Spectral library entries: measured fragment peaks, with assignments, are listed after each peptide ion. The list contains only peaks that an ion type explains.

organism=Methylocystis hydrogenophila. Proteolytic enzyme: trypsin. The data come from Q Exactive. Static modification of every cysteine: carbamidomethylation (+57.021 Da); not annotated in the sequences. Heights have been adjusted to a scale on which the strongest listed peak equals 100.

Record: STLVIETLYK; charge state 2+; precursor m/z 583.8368
84.045	5	immonium E-H2O
84.081	8	immonium K-NH3
86.097	100	immonium L/I
102.055	4	immonium E
129.102	12	y1-H2O
130.087	5	y1-NH3
136.076	15	immonium Y
147.113	12	y1
161.092	17	a2
171.076	11	b2-H2O
185.165	23	int. LV-CO
187.144	8	int. TL-CO
189.087	24	b2
197.128	3	int. TL-H2O
213.160	13	int. LV
215.139	8	int. TL
243.135	5	int. IE
284.161	38	b3-H2O
302.171	12	b3
310.176	14	y2
326.173	5	int. IET-H2O
344.182	5	int. IET
373.246	2	a4
401.240	4	b4
423.261	5	y3
443.250	3	int. VIET
524.309	10	y4
653.351	15	y5
766.435	49	y6
865.505	35	y7
978.588	15	y8
How sure: confident

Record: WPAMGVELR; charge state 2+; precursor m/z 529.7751
84.045	6	immonium E-H2O
86.097	100	immonium L/I
104.053	20	immonium M
158.094	7	y1-NH3
159.092	54	immonium W
175.119	45	y1
256.144	6	a2
288.203	18	y2
355.176	8	b3
436.738	32	y8^2
521.263	23	precursor-NH3^2
573.335	26	y5
704.375	40	y6
775.412	41	y7
872.468	63	y8
How sure: confident